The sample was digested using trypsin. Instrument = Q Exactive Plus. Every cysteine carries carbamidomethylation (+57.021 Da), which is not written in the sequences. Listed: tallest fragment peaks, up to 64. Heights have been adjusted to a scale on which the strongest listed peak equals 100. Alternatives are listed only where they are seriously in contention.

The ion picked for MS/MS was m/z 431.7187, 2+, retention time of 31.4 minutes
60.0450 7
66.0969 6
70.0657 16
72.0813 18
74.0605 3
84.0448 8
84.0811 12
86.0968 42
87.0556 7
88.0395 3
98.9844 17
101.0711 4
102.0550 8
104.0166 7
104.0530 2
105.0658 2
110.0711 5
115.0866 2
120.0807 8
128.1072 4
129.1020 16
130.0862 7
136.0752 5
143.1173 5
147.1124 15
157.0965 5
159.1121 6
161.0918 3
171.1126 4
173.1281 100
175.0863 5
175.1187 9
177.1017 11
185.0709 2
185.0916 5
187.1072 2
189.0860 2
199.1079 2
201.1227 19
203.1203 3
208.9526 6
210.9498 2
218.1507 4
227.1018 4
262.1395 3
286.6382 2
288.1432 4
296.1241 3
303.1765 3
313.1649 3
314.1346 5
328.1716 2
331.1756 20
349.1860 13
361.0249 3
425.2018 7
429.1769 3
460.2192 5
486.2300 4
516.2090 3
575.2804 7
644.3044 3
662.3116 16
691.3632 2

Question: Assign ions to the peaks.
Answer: a1 = 60.0450, imm. P = 70.0657, imm. E-H2O = 84.0448, imm. K-NH3 = 84.0811, imm. L/I = 86.0968, imm. E = 102.0550, y1-H2O = 129.1020, y1-NH3 = 130.0862, y1 = 147.1124, int(SP-CO) = 157.0965, a2 = 173.1281, int(SP) = 185.0916, int(PE-CO) = 199.1079, b2 = 201.1227, int(PE) = 227.1018, y4 2+ = 288.1432, int(SPE-H2O) = 296.1241, int(SPE) = 314.1346, y2-H2O = 331.1756, y2 = 349.1860, int(PEW[Oxidation]) = 429.1769, y3-H2O = 460.2192, int(SPEW[Oxidation]) = 516.2090, y4 = 575.2804, y5-H2O = 644.3044, y5 = 662.3116

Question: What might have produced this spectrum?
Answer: SISPEW[Oxidation]K [90%]